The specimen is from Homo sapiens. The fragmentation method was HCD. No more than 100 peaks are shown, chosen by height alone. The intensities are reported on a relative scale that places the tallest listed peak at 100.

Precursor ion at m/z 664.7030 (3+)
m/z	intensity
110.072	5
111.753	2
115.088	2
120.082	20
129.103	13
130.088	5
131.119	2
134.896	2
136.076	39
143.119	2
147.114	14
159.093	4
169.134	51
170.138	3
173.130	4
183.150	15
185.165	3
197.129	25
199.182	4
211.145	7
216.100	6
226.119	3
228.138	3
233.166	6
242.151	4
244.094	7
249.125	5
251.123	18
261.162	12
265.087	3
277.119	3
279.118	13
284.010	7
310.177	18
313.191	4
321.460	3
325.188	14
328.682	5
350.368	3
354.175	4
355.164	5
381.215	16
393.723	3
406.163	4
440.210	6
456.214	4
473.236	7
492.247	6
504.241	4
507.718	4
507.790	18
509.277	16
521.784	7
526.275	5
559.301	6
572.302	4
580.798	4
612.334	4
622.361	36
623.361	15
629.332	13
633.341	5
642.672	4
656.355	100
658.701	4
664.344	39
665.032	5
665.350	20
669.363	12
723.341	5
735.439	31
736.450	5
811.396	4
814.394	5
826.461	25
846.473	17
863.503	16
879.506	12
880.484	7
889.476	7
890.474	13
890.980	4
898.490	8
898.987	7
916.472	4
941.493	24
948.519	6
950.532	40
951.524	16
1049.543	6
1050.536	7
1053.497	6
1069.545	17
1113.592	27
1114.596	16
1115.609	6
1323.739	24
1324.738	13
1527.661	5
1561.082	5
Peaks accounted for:
  147.114 y1 +K
  310.177 y2 +Y
  381.215 y3 +A
  509.277 y4 +Q
  622.361 y5 +L
  735.439 y6 +L
  863.503 y7 +Q
  950.532 y8 +S
  1113.592 y9 +Y
  1323.739 y11 +PL
  898.490 y15^2+
  197.129 b2 +PV
  325.188 b3 +Q
  440.210 b4 +D
  669.363 b6 +KT
  879.506 b8 +PL
  521.784 b9^2+ +Y
  629.332 b11^2+ +SQ
  129.103 y1-H2O
  130.088 y1-NH3
  492.247 y4-NH3
  846.473 y7-NH3
  889.476 y15-H2O^2+
  169.134 a2
  658.701 prec-H2O^3+
  183.150 int. PL-CO
  211.145 int. PL
  216.100 int. SQ
  228.138 int. VQ
  242.151 int. QL
  244.094 int. QD
  313.191 int. LQA
  473.236 int. QDKT
  136.076 imm(Y)
  170.138 a2 M+1
  623.361 y5 M+1
  898.987 y15^2+ M+1
  1114.596 y9 M+1
  1324.738 y11 M+1
Interpretation: PVQDKTPLYSQLLQAYK
How sure: confident, 99%
Mods: none
Molecular formula: C92H146N22O27
Error: +7.2 ppm
Explained intensity: 52%
Protein: Mediator of RNA polymerase II transcription subunit 27 (MED27, Q6P2C8)
Taxon: Homo sapiens
Likely co-fragmented peptide: FLQDGLPPTWR (2+, m/z 665.35): b2 261.162, y4 559.301, y5 656.355, y7 826.461, y8 941.493, y9 1069.545